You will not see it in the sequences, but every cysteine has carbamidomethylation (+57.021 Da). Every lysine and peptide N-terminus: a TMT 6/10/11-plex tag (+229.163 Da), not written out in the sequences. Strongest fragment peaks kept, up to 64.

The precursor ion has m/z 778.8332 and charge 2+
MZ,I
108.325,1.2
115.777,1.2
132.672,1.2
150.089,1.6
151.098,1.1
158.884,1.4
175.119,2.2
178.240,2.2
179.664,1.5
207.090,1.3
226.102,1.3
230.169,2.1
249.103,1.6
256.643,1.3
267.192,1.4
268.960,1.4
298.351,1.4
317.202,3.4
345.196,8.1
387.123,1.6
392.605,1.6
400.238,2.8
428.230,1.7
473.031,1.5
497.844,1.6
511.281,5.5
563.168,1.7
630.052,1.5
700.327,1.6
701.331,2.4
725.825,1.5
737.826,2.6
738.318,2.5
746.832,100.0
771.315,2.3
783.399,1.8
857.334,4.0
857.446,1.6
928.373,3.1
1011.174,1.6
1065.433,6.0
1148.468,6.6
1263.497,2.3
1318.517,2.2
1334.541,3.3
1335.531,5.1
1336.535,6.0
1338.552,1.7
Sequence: DM(+15.99)HAFQCSCR (0.90)
PTMs: oxidation on M2
Molecular formula: C59[13C]4H98N19[15N]O20S3
Calculated monoisotopic mass: 1555.6533 Da
Precursor error: -0.9 ppm
Explained intensity: 65%
Bond coverage: 5 of 9
Protein: Phenazine biosynthesis like protein domain containing (PBLD, A0ABI7ZBV2)
Location: 249-258
Organism: Felis catus
Neutral mass: 1555.652 Da
Residues whose order the peaks leave open: F5-C9
Fragment assignments:
175.119 y(1)
230.169 whole tag
317.202 a(1)
345.196 b(1)
428.230 b(2)-CH4SO
700.327 b(4)
746.832 p-CH4SO++
783.399 b(5)-CH4SO
857.334 y(6)
928.373 y(7)
1065.433 y(8)
1148.468 y(9)-CH4SO

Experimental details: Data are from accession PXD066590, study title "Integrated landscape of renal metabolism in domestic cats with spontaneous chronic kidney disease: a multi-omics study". Taxon: Felis catus. Peptides were produced with trypsin as the protease. Source instrument: Orbitrap Fusion Lumos.